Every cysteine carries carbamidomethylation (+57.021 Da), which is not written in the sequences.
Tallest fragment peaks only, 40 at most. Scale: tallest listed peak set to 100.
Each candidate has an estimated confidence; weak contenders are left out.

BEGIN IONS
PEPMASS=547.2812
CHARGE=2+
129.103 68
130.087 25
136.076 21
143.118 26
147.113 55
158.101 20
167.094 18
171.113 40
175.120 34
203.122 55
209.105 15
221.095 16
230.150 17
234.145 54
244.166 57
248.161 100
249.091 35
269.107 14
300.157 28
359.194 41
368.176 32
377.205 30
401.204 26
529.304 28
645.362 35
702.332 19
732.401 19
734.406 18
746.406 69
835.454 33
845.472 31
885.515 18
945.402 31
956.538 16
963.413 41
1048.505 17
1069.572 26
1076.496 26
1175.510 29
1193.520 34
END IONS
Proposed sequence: M[Oxidation]TVTGGSSLPK
Estimated confidence: secure
PTMs: oxidation on M1
Molecular formula: C45H80N12O17S
Theoretical neutral mass: 1092.5485 Da
Bonds covered: 5 of 10
Taxon: Streptomyces rimosus
Residues the ladder does not order: M1-T2, G5-L9
Fragment ions: 746.41 is y8; 129.10 is y1-H2O; 244.17 is y2; 147.11 is y1; 359.19 is internal-TVTG; 645.36 is y7; 249.09 is b2; 845.47 is y9; 130.09 is y1-NH3; 221.10 is a2

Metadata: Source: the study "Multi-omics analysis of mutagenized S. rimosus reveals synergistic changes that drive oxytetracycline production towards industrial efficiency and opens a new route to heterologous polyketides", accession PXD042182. The sample material stems from Streptomyces rimosus subsp. rimosus. Sample conditions: material: cells. The digesting enzyme was trypsin. The mass spectrometer used for acquisition was Q Exactive HF. Fragment m/z values are singly charged equivalents where a charge could be assigned, and as recorded otherwise.